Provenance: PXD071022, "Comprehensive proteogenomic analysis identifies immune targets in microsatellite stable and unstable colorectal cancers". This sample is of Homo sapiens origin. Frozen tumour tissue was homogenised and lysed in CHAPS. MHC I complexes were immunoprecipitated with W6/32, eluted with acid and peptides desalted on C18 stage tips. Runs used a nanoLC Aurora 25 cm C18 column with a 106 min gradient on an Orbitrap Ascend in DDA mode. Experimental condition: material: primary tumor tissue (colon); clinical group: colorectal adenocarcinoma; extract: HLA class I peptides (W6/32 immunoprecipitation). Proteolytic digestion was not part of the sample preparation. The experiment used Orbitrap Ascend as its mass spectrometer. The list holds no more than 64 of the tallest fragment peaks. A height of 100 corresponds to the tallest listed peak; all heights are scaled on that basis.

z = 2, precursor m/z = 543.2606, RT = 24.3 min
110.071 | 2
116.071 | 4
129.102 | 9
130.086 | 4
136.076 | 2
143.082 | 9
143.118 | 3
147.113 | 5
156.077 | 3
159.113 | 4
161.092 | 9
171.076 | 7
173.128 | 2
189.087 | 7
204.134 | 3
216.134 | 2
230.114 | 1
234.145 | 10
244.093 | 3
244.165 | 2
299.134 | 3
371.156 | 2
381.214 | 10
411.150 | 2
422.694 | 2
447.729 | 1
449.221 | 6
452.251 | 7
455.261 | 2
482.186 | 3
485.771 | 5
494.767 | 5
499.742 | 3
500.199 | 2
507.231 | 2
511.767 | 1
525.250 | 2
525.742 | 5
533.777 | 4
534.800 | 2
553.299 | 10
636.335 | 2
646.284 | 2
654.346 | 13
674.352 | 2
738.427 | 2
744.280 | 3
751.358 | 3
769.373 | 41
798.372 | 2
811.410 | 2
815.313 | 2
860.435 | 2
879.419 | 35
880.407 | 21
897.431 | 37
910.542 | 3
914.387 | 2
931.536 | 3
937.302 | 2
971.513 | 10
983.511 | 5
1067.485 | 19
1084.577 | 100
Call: STQDTTAFSK
Conf.: 99%
PTMs: none | Formula: C45H72N12O19 | Explained intensity: 51% | Cleavages seen: 9 of 9 | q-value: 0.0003 | Taxon: Homo sapiens | Order not shown by the fragments: none
Assigned peaks:
129.102,y1-18
130.086,y1-17
147.113,y1
161.092,a2
171.076,b2-18
189.087,b2
216.134,y2-18
230.114,internal TQ
234.145,y2
244.093,internal QD
299.134,b3-18
381.214,y3
449.221,y8^2+
452.251,y4
499.742,y9^2+
553.299,y5
636.335,y6-18
654.346,y6
751.358,y7-18
769.373,y7
879.419,y8-18
880.407,y8-17
897.431,y8